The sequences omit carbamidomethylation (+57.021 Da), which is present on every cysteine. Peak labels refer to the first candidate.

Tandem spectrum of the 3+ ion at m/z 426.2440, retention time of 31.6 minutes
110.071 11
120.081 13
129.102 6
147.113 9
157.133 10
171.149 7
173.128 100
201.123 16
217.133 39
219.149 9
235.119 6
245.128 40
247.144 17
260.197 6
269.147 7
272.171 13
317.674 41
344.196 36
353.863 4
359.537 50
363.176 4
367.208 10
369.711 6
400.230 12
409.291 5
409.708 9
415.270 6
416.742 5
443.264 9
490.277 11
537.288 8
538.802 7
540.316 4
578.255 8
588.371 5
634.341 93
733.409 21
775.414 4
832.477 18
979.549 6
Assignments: 272.17 [y2+ +PR]; 400.23 [y3+ +Q]; 537.29 [y4+ +H]; 269.15 [y4++]; 634.34 [y5+ +P]; 317.67 [y5++]; 733.41 [y6+ +V]; 367.21 [y6++]; 832.48 [y7+ +V]; 416.74 [y7++]; 979.55 [y8+ +F]; 490.28 [y8++]; 538.80 [y9++ +P]; 359.54 [y9+++]; 201.12 [b2+ +SL]; 173.13 [a2+]; 217.13 [int. PF-CO]; 219.15 [int. FV-CO]; 235.12 [int. PH]; 245.13 [int. PF]; 247.14 [int. FV]; 344.20 [int. PFV]; 363.18 [int. PHQ]; 443.26 [int. PFVV]; 540.32 [int. PFVVP]; 110.07 [imm H]; 120.08 [imm F]
Match: SLPFVVPHQPR - 99%
Matched intensity: 88%; Bonds covered: 8 of 10

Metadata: Experimental condition: material: salivary glands (mature females); extract: soluble protein, trypsin digest. Peptides were produced with trypsin as the protease. Which instrument? Q Exactive Plus.